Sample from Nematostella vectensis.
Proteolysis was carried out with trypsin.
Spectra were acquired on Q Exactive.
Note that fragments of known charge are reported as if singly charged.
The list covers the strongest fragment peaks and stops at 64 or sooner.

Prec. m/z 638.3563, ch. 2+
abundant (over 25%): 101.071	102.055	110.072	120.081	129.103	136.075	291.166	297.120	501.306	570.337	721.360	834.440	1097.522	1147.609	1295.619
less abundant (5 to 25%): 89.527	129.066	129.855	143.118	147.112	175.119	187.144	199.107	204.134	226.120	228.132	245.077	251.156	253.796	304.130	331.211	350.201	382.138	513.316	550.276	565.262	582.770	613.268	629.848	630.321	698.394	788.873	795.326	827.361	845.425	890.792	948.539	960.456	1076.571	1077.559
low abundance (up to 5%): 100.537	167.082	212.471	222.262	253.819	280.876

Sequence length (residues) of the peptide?
A total of 11 residues.

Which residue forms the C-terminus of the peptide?
Residue: arginine (R).

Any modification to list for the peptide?
No reportable modification.

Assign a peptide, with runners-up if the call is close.
KAEIINFEVGR (confident, 99%)

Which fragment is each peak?
| m/z | ion |
|---|---|
| 102.055 | imm. E |
| 120.081 | imm. F |
| 175.119 | y(1) |
| 331.211 | y(3) |
| 629.848 | precursor-NH3^2+ |
| 721.360 | y(6) |
| 834.440 | y(7) |
| 1076.571 | y(9) |
| 1147.609 | y(10) |